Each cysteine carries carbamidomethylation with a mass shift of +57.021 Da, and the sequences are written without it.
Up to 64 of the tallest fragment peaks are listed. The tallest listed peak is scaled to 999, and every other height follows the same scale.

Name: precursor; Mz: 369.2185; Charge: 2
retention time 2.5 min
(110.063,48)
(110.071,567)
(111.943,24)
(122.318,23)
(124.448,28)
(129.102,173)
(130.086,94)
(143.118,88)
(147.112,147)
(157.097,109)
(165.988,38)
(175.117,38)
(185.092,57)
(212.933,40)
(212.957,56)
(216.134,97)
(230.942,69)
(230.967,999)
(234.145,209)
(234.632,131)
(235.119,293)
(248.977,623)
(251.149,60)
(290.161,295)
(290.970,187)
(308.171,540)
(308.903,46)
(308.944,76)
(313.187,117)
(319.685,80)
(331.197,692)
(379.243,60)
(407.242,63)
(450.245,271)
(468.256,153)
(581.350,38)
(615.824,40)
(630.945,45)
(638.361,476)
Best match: GHIVPSK (likely, 75%) / VLGPHSK (unlikely, 5%)
More than one peptide fits the precursor and some of the fragments.
Neutral mass: 736.422 Da
Labelled peaks (first sequence): Imm-H (110.07); y_1-H2O (129.10); y_1-NH3 (130.09); y_1 (147.11); y_2-H2O (216.13); y_2 (234.15); b_3-H2O (290.16); b_3 (308.17); y_3-H2O (313.19); y_3 (331.20); a_4 (379.24); b_4 (407.24)

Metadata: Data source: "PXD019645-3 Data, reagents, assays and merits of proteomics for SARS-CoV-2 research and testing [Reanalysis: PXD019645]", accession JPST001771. Sample conditions: material: cells. Digestion enzyme: trypsin. The data come from Orbitrap Fusion Lumos.